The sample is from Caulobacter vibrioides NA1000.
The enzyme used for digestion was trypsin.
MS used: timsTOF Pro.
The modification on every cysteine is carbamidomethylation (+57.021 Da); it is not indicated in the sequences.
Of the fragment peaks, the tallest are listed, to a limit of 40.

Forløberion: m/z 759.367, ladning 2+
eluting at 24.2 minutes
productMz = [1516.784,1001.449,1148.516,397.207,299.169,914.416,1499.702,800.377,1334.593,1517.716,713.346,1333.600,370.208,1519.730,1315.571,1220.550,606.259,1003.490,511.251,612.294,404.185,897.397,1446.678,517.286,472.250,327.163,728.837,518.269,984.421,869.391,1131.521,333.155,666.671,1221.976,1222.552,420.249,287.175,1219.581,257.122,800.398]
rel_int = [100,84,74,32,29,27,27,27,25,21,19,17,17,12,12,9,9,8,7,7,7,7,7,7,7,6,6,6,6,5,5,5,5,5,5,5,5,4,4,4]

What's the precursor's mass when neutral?
The expression (m/z − 1.00728) × 2 evaluates to 1516.719 Da.

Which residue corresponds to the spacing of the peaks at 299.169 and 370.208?
Observed 71.039, residue mass 71.037, matched to alanine (A).

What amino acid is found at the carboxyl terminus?
The residue is lysine (K).

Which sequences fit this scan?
{"AINAFSNSTTNSYK": "high"}

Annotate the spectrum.
- y3, 397.207
- y4, 511.251
- y5, 612.294
- y6, 713.346
- y7, 800.377
- y8, 914.416
- y9, 1001.449
- y10, 1148.516
- y12, 1333.600
- y13, 1446.678
- b3, 299.169
- b4, 370.208
- b5, 517.286
- y8-NH3, 897.397
- y9-NH3, 984.421
- y12-H2O, 1315.571
- parent, 1517.716
- NAF internal, 333.155
- y12 M+1, 1334.593

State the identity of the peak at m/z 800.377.
Peak m/z 800.377 -> y7: the last 7 residues (STTNSYK), charge 1+.

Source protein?
Glutamine synthetase (glnA, A0A0H3C9D7), residues 308 to 321.